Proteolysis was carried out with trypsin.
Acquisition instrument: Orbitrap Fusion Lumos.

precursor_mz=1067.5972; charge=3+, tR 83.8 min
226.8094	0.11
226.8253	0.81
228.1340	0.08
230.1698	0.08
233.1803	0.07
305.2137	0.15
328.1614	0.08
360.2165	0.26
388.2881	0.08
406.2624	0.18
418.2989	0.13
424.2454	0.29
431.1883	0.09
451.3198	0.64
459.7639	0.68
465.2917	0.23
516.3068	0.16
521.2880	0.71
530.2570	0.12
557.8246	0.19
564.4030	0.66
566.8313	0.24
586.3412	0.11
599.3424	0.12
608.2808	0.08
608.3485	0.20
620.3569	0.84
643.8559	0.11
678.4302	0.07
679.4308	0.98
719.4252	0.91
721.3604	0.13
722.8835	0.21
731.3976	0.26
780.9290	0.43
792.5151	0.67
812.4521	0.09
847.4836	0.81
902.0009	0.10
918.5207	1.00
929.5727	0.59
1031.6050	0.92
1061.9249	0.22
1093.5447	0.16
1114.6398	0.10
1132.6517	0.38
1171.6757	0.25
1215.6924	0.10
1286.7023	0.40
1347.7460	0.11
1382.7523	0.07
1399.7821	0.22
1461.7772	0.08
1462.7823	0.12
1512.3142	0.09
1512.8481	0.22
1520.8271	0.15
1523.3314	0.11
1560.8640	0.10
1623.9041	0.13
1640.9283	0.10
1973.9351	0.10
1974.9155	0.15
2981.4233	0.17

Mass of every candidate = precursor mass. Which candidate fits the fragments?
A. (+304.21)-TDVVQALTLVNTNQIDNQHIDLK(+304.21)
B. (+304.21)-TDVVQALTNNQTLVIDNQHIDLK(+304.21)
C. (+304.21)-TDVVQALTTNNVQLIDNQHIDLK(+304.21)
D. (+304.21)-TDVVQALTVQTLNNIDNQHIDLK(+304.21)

Select C ((+304.21)-TDVVQALTTNNVQLIDNQHIDLK(+304.21)). Matches among the b and y ions: 19 for A, 19 for B, 23 for C and 19 for D.

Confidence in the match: very strong, 99%
Ion assignments:
228.1340,internal VQ
305.2137,cleaved tag
328.1614,internal NNV
406.2624,b1
431.1883,internal TTNN
451.3198,y1
465.2917,y5++
521.2880,b2
564.4030,y2
586.3412,y7++
620.3569,b3
643.8559,y8++
679.4308,y3
719.4252,b4
792.5151,y4
812.4521,y11-NH3++
847.4836,b5
918.5207,b6
929.5727,y5
1031.6050,b7
1061.9249,precursor-NH3+++
1114.6398,b8-H2O
1132.6517,b8
1171.6757,y7
1215.6924,b9-H2O
1286.7023,y8
1347.7460,b10
1382.7523,y9-NH3
1399.7821,y9
1461.7772,b11
1462.7823,b11 iso1
1560.8640,b12
1623.9041,y11-NH3
1640.9283,y11